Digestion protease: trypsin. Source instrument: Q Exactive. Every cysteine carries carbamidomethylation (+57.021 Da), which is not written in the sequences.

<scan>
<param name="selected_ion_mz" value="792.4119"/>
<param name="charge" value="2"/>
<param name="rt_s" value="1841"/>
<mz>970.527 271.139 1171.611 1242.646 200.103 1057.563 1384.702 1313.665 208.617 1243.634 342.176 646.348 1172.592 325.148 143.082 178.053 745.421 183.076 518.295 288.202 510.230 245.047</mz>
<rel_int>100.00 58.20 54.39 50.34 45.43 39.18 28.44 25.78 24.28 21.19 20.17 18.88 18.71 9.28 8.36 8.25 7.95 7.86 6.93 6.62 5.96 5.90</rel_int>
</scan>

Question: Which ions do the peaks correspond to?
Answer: {"y2+": 288.20, "y4+": 518.30, "y5+": 646.35, "y6+": 745.42, "y8+": 970.53, "y9+": 1057.56, "y10+": 1171.61, "y11+": 1242.65, "y12+": 1313.67, "y13+": 1384.70, "b2+": 200.10, "b3+": 271.14, "b4+": 342.18, "b2-NH3+": 183.08, "b4-NH3+": 325.15, "b6-NH3+": 510.23, "int AA": 143.08}

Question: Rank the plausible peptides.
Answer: AQAAANSPQVQTELR
Confidence: high

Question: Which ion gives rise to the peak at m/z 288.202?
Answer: m/z 288.202 is assigned as y2+, that is, the last 2 residues (LR), charge 1+.